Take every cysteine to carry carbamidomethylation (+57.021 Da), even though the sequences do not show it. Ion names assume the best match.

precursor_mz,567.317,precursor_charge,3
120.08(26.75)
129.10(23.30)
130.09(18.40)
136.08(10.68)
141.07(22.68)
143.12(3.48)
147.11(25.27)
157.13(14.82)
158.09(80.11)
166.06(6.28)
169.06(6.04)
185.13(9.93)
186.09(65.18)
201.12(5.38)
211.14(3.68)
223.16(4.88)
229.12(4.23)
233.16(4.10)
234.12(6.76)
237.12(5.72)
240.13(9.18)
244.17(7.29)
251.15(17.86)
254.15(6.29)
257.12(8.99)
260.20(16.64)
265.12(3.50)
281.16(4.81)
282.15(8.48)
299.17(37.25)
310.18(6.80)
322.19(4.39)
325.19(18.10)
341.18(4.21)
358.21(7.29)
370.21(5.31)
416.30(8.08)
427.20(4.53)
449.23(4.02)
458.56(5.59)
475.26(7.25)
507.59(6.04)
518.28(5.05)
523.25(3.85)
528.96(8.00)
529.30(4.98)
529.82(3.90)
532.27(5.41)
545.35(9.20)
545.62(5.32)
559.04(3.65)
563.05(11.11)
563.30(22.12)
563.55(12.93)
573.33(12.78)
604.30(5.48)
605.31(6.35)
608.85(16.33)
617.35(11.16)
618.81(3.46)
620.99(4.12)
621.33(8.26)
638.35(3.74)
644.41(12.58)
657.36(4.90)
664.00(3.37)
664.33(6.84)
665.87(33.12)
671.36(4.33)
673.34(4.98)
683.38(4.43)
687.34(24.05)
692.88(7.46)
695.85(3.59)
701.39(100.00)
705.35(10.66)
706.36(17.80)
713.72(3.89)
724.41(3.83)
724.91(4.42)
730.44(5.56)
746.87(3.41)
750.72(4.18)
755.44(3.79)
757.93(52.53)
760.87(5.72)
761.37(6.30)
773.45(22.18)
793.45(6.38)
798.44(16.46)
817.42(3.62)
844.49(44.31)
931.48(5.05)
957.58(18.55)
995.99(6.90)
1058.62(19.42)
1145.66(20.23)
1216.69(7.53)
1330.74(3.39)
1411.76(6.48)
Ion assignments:
m/z 129.10: y1-H2O
m/z 130.09: y1-NH3
m/z 147.11: y1
m/z 157.13: internal-AI-CO
m/z 158.09: a2
m/z 169.06: b2-NH3
m/z 185.13: internal-AI
m/z 186.09: b2
m/z 201.12: internal-EV-CO
m/z 229.12: internal-EV
m/z 257.12: internal-ANA
m/z 260.20: y2
m/z 281.16: b3-H2O
m/z 282.15: b3-NH3
m/z 299.17: b3
m/z 370.21: b4
m/z 416.30: y3
m/z 529.30: y15³⁺
m/z 529.82: y9²⁺
m/z 573.33: y10²⁺
m/z 608.85: y11²⁺
m/z 644.41: y5
m/z 657.36: y12-NH3²⁺
m/z 665.87: y12²⁺
m/z 692.88: y13-NH3²⁺
m/z 701.39: y13²⁺
m/z 755.44: y6-H2O
m/z 757.93: y14²⁺
m/z 773.45: y6
m/z 793.45: y15²⁺
m/z 844.49: y7
m/z 957.58: y8
m/z 1058.62: y9
m/z 1145.66: y10
m/z 1216.69: y11
m/z 1330.74: y12
Likeliest peptide: NAIANASTLAEVERLK
Estimated confidence: secure
Elemental formula: C72H126N22O25; Monoisotopic mass: 1698.9264 Da; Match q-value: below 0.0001; From protein: U2 small nuclear ribonucleoprotein A' (Snrpa1, P57784); Protein positions: 206-221; Organism: Mus musculus; Stretches of unproven order: V12-E13

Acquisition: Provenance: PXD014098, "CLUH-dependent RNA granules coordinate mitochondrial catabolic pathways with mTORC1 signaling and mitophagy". Derived from Mus musculus. Sample conditions: material: primary hepatocytes; genotype: liver-specific Cluh knockout. Enzymatic digestion was performed using trypsin. MS instrument: Q Exactive | fragmentation: HCD.